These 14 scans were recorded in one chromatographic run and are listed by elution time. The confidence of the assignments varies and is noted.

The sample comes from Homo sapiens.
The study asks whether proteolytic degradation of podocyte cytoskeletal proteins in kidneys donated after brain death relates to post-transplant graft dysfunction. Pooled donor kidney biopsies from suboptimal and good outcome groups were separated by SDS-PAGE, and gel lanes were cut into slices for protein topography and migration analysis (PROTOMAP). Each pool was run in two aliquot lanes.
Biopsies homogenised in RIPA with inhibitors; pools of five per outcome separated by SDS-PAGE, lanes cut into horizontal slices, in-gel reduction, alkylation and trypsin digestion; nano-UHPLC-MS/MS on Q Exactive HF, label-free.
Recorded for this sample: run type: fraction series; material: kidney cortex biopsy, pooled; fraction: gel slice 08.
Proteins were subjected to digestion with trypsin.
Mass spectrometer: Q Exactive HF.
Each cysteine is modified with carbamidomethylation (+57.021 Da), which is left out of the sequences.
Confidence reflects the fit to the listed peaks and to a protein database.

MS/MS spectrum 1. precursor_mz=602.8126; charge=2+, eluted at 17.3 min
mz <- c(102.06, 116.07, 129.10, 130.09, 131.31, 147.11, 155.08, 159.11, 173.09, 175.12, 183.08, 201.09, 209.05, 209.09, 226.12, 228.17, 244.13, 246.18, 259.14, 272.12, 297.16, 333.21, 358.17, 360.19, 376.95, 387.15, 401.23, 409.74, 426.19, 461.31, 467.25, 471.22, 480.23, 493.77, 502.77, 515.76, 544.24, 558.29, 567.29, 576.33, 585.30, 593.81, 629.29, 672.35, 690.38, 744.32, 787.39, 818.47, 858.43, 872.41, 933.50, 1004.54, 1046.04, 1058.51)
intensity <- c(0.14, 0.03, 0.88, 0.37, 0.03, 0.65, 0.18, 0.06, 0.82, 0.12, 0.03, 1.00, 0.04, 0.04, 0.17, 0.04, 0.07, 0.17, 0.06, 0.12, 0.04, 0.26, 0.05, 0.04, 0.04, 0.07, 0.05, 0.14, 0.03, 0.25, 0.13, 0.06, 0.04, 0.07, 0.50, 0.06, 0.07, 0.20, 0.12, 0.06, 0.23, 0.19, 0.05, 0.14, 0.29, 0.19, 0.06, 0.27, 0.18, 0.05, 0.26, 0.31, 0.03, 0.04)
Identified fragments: 147.11 y1+ +K | 246.18 y2+ +V | 333.21 y3+ +S | 461.31 y4+ +K | 576.33 y5+ +D | 690.38 y6+ +N | 818.47 y7+ +K | 409.74 y7++ | 933.50 y8+ +D | 467.25 y8++ | 1004.54 y9+ +A | 502.77 y9++ | 567.29 y10++ +E | 201.09 b2+ +AE | 272.12 b3+ +A | 387.15 b4+ +D | 629.29 b6+ +KN | 744.32 b7+ +D | 872.41 b8+ +K | 480.23 b9++ +S | 1058.51 b10+ +V | 129.10 y1-H2O+ | 130.09 y1-NH3+ | 228.17 y2-H2O+ | 401.23 y7-NH3++ | 493.77 y9-H2O++ | 558.29 y10-H2O++ | 183.08 b2-H2O+ | 471.22 b9-H2O++ | 173.09 a2+ | 244.13 a3+ | 593.81 precursor-H2O++ | 358.17 internal-DKN | 102.06 immonium E
Interpretation: AEADKNDKSVK
Match confidence: 0.99
Modified residues: none
Cleavages seen: 10 of 10
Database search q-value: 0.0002
Species: Homo sapiens

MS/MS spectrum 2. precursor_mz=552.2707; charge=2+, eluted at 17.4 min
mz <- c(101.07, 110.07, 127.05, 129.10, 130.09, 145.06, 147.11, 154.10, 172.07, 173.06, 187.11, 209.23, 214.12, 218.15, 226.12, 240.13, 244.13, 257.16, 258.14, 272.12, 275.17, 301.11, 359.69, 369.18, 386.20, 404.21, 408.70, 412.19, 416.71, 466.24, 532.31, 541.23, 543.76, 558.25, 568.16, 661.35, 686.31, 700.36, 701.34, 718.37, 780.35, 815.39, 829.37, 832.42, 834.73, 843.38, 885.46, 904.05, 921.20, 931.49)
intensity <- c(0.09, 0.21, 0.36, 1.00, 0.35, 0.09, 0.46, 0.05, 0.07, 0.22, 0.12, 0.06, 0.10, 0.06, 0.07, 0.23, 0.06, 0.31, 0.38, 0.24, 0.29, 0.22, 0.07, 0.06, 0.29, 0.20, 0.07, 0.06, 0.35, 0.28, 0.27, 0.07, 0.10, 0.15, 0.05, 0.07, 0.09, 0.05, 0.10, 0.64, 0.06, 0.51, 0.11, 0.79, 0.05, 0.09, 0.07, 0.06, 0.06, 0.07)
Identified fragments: 147.11 y1+ +K | 275.17 y2+ +Q | 404.21 y3+ +E | 532.31 y4+ +K | 661.35 y5+ +E | 718.37 y6+ +G | 359.69 y6++ | 832.42 y7+ +N | 416.71 y7++ | 931.49 y8+ +V | 466.24 y8++ | 173.06 b2+ +GD | 272.12 b3+ +V | 829.37 b8+ | 129.10 y1-H2O+ | 130.09 y1-NH3+ | 257.16 y2-H2O+ | 258.14 y2-NH3+ | 386.20 y3-H2O+ | 700.36 y6-H2O+ | 701.34 y6-NH3+ | 815.39 y7-NH3+ | 145.06 a2+ | 244.13 a3+ | 543.76 precursor-NH3++ | 172.07 internal-NG | 214.12 internal-VN | 301.11 internal-NGE | 101.07 immonium Q
Interpretation: GDVNGEKEQK
Match confidence: 0.99
Modified residues: none
Cleavages seen: 8 of 9
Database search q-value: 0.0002

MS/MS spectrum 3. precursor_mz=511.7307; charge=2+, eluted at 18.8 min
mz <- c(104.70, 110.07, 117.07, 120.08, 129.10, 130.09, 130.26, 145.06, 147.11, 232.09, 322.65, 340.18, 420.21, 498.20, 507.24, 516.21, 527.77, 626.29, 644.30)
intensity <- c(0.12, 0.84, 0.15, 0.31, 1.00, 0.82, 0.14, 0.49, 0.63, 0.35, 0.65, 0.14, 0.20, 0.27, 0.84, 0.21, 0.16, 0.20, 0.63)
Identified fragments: 147.11 y1+ +K | 420.21 y4+ +SGE | 507.24 y5+ +S | 644.30 y6+ +H | 322.65 y6++ | 145.06 b2+ +SG | 232.09 b3+ +S | 516.21 b5+ +FH | 129.10 y1-H2O+ | 130.09 y1-NH3+ | 626.29 y6-H2O+ | 117.07 a2+ | 110.07 immonium H | 120.08 immonium F
Interpretation: SGSFHSSGEK
Match confidence: 0.99
Modified residues: none
Cleavages seen: 6 of 9
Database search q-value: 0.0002
Species: Homo sapiens

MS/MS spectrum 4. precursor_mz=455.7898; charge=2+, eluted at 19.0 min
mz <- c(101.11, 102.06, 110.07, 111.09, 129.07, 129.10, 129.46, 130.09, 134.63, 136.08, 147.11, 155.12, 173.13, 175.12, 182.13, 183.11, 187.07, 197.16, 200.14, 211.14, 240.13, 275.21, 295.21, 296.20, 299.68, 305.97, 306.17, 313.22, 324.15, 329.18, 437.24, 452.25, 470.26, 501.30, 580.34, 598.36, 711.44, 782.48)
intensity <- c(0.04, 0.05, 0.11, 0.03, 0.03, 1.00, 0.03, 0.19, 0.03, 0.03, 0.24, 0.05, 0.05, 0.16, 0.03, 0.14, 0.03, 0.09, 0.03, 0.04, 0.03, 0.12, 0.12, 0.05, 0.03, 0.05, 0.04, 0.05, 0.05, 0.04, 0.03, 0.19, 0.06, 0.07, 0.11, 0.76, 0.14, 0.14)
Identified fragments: 147.11 y1+ +K | 275.21 y2+ +K | 501.30 y4+ +PE | 598.36 y5+ +P | 299.68 y5++ | 711.44 y6+ +L | 782.48 y7+ +A | 200.14 b2+ +KA | 313.22 b3+ +L | 129.10 y1-H2O+ | 130.09 y1-NH3+ | 580.34 y5-H2O+ | 182.13 b2-H2O+ | 183.11 b2-NH3+ | 295.21 b3-H2O+ | 296.20 b3-NH3+ | 101.11 a1+ | 211.14 internal-LP | 324.15 internal-PPE | 452.25 internal-PPEK | 102.06 immonium E
Interpretation: KALPPEKK
Match confidence: 0.99
Modified residues: none
Cleavages seen: 6 of 7
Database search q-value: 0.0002
Species: Homo sapiens

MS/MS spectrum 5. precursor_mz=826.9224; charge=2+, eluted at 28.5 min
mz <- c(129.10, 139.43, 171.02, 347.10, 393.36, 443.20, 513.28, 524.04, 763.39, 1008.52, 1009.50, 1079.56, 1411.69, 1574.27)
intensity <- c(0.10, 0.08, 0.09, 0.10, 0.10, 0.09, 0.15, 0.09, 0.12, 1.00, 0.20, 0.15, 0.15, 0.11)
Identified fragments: 513.28 y5+ | 1008.52 y10+ | 1079.56 y11+ +A | 1411.69 y15+
Interpretation: QLSSSAAPAAQQPPGSR
Match confidence: 0.90
Modified residues: none
Cleavages seen: 4 of 16
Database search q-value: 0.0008
Species: Homo sapiens

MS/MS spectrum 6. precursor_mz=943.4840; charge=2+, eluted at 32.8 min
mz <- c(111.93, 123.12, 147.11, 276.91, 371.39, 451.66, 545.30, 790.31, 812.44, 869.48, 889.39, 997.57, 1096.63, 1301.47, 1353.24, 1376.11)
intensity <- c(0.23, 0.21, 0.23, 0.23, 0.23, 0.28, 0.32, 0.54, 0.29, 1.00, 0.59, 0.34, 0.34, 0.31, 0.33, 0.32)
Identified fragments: 147.11 y1+ +K | 545.30 y5+ | 869.48 y8+ +PQV | 997.57 y9+ +K | 1096.63 y10+ +V | 812.44 y15++ | 790.31 b7+ | 889.39 b8+ +V
Interpretation: FDATSMHVKPQVAAQQK
Match confidence: 0.90
Modified residues: none
Cleavages seen: 6 of 16
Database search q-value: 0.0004
Species: Homo sapiens

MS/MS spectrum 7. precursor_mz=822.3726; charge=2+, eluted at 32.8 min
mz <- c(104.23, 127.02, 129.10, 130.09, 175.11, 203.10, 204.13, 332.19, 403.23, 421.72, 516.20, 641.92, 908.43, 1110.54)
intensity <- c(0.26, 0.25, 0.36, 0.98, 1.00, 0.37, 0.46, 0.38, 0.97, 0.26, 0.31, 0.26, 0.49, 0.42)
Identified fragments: 204.13 y2+ +GK | 332.19 y3+ +Q | 403.23 y4+ +A | 908.43 y8+ | 1110.54 y10+ +TT | 203.10 b2+ +TT | 129.10 y1-H2O+ | 130.09 y1-NH3+ | 516.20 b5-H2O+ | 175.11 a2+
Interpretation: TTDDTTTDNYIAQGK
Match confidence: 0.90
Modified residues: none
Cleavages seen: 6 of 14
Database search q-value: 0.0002
Species: Homo sapiens

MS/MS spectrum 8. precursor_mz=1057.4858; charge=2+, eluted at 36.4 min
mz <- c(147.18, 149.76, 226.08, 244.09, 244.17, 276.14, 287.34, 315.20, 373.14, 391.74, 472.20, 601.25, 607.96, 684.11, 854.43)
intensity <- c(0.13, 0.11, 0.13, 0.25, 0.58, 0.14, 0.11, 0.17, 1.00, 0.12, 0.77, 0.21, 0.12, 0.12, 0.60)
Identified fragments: 244.17 y2+ +PK | 315.20 y3+ +A | 854.43 y8+ | 244.09 b2+ +[Acetyl]-SN | 373.14 b3+ +E | 472.20 b4+ +V | 601.25 b5+ +E | 226.08 b2-H2O+
Interpretation: [Acetyl]-SNEVETSATNGQPDQQAAPK
Match confidence: 0.90
Modified residues: acetylation on the N-terminus
Cleavages seen: 7 of 19
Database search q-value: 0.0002
Species: Homo sapiens

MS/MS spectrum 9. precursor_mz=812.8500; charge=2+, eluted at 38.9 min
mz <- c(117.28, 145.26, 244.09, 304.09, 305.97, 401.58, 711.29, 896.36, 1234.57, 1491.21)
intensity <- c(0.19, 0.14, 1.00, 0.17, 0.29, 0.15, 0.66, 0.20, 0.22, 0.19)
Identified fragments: 711.29 y5+ | 896.36 y7+ +GQ | 1234.57 y10+ +PIQ | 244.09 b3+ +DAG
Interpretation: DAGM[Oxidation]PIQGQPCFCK
Match confidence: 0.90
Modified residues: oxidation on M4
Cleavages seen: 4 of 13
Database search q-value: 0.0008

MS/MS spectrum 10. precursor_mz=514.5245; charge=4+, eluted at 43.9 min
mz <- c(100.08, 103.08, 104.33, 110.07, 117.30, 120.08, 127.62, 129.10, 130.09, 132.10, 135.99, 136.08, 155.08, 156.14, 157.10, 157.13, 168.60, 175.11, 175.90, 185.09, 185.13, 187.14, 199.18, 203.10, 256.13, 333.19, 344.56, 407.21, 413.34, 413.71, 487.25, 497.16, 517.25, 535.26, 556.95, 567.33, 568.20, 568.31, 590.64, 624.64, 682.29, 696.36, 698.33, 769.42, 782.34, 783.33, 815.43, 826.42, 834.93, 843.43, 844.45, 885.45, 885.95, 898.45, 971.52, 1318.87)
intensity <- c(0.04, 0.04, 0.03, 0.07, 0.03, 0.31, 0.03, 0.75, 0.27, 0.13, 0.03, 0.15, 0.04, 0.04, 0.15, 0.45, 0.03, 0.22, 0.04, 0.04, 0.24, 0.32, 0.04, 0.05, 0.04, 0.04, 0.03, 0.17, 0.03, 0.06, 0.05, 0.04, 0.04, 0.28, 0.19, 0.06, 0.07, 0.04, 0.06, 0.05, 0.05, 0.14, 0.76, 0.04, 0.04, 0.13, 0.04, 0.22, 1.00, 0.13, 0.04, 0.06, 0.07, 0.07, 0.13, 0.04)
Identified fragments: 407.21 y3+ +MTR | 535.26 y4+ +Q | 698.33 y5+ +Y | 826.42 y6+ +K | 413.71 y6++ | 487.25 y7++ +F | 834.93 y13++ | 556.95 y13+++ | 885.45 y14++ +T | 590.64 y14+++ | 185.13 b2+ +LA | 517.25 y4-H2O+ | 157.13 a2+ | 175.11 internal-TT-CO | 185.09 internal-TT-H2O | 203.10 internal-TT | 696.36 internal-PVRVDE | 120.08 immonium F | 136.08 immonium Y | 885.95 y14++ 13C
Interpretation: LATTPVRVDEFKYQMTR
Match confidence: 0.99
Modified residues: none
Cleavages seen: 8 of 16
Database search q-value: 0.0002
Species: Homo sapiens

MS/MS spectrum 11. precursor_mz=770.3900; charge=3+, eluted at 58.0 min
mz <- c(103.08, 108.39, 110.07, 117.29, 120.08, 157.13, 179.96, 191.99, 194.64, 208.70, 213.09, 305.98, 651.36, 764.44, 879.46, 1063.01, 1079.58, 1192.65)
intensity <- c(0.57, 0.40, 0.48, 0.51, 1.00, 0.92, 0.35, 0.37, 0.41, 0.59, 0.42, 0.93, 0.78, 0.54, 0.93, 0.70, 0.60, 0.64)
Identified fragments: 651.36 y6+ | 764.44 y7+ +L | 879.46 y8+ +D | 1079.58 y10+ +SL | 1192.65 y11+ +L | 1063.01 y20++ | 157.13 a2+ | 213.09 internal-PD | 120.08 immonium F
Interpretation: AIPDGSENGEFLSLDLGGSKFR
Match confidence: 0.90
Modified residues: none
Cleavages seen: 6 of 21
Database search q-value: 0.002
Species: Homo sapiens

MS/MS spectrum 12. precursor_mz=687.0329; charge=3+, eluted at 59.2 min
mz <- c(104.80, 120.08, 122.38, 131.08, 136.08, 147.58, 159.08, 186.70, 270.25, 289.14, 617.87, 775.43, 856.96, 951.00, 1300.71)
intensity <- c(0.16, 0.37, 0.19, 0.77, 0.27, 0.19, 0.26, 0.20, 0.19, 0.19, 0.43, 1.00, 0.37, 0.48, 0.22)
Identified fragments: 617.87 y11++ | 775.43 y14++ +SLD | 856.96 y15++ +Y | 951.00 y17++ +ST | 159.08 b2+ +SA | 131.08 a2+ | 136.08 immonium Y
Interpretation: SASTYSLDILYSGSGILRR
Match confidence: 0.60
Competing matches: anything else [0.40]

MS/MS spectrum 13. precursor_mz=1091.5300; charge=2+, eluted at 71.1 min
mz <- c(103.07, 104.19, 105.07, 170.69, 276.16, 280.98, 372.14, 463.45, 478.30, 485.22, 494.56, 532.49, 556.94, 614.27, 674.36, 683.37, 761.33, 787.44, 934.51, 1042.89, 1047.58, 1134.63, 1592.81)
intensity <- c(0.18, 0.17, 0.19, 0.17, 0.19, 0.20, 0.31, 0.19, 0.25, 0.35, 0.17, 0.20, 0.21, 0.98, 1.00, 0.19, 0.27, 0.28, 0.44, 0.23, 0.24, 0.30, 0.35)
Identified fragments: 674.36 y6+ | 787.44 y7+ +L | 934.51 y8+ +F | 1047.58 y9+ +L | 1134.63 y10+ +S | 1592.81 y14+
Interpretation: SQDQMTEDLSLFLGNNTIR
Match confidence: 0.90
Modified residues: none
Cleavages seen: 6 of 18
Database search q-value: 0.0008
Species: Homo sapiens

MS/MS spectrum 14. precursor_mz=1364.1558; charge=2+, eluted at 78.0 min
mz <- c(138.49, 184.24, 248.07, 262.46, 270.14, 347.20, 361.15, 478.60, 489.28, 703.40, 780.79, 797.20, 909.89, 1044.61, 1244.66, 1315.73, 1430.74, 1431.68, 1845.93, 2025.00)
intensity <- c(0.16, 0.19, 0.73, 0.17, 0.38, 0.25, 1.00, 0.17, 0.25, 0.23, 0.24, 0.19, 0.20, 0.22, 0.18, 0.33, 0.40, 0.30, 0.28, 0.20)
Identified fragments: 347.20 y3+ +TAR | 489.28 y5+ +AA | 703.40 y7+ +TI | 1044.61 y10+ +LVE | 1315.73 y13+ +AAE | 1430.74 y14+ +D | 1845.93 y18+ | 248.07 b2+ +SC | 361.15 b3+ +L
Interpretation: SCLYVGMASDNVDAAELVETIAATAR
Match confidence: 0.90
Modified residues: only the fixed ones
Cleavages seen: 9 of 25
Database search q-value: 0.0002
Species: Homo sapiens